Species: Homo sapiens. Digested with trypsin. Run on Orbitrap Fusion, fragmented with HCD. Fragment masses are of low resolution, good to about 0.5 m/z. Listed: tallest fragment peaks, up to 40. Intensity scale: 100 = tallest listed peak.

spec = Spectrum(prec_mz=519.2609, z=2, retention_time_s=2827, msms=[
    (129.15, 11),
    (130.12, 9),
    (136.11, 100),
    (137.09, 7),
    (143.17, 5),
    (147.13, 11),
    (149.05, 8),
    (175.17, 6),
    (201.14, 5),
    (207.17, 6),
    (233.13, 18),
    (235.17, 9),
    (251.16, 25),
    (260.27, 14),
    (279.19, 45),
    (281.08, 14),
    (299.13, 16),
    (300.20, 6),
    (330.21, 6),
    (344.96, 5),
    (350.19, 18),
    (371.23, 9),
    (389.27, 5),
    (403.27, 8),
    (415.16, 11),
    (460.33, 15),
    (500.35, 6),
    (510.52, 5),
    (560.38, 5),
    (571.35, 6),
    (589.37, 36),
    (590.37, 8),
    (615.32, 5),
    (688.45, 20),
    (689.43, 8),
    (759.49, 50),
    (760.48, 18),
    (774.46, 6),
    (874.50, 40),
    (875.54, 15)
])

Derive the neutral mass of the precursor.
Neutral mass = 2 × (m/z − 1.00728) = 1036.507 Da.

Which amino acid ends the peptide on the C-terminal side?
Lysine, K.

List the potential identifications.
YDAVEAELK
Certainty: secure, 99%

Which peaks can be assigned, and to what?
759.49 y(7), 279.19 b(2), 874.50 y(8), 589.37 y(5), 251.16 a(2), 688.45 y(6), 760.48 y(7) iso1, 350.19 b(3), 875.54 y(8) iso1, 460.33 y(4), 260.27 y(2), 129.15 y(1)-H2O, 147.13 y(1), 371.23 y(3)-H2O or y(7)-H2O 2+, 590.37 y(5) iso1, 689.43 y(6) iso1, 571.35 y(5)-H2O, 344.96 y(6) 2+, 510.52 precursor-H2O 2+, 389.27 y(3), 560.38 b(5)-H2O

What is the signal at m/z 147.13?
The annotation at m/z 147.13 is y(1), which stands for the last residue (K), charge 1+.

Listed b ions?
b2 and b3.